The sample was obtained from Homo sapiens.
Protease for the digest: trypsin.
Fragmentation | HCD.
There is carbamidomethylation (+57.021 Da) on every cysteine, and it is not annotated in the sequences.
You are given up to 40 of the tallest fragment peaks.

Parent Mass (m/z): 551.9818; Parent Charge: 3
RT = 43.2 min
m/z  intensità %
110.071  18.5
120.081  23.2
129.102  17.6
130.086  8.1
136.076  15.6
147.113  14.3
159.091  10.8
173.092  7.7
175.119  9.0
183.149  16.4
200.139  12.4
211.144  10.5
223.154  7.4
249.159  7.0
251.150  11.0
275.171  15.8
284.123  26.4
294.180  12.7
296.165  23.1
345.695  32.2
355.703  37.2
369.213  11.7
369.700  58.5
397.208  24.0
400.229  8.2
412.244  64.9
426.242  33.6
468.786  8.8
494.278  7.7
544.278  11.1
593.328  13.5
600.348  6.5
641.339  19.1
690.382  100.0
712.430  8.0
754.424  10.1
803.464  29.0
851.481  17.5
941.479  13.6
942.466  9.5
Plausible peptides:
#1 HLKDFPILPGEIFK, 99%
Modified residues: none | Mass error: -3.3 ppm | Intensity explained: 66% | Backbone bonds with an ion: 9 of 13 | From protein: Coagulation factor VIII (F8, P00451) | Position in protein: 516-529 | Protein's organism: Homo sapiens | Observed mass: 1652.924 Da | Order not shown by the fragments: H1-L2, K3-D4, G10-I12
Marked peaks:
  147.11 y1
  294.18 y2
  593.33 y5
  690.38 y6
  345.70 y6 2+
  803.46 y7
  251.15 b2
  494.28 b4
  641.34 b5
  369.70 b6 2+
  851.48 b7
  426.24 b7 2+
  754.42 b13 2+
  129.10 y1-H2O
  130.09 y1-NH3
  223.15 a2
  183.15 int PI-CO
  211.14 int PI
  284.12 int PGE
  397.21 int LPGE
  544.28 int PGEIF
  110.07 imm(H)
  120.08 imm(F)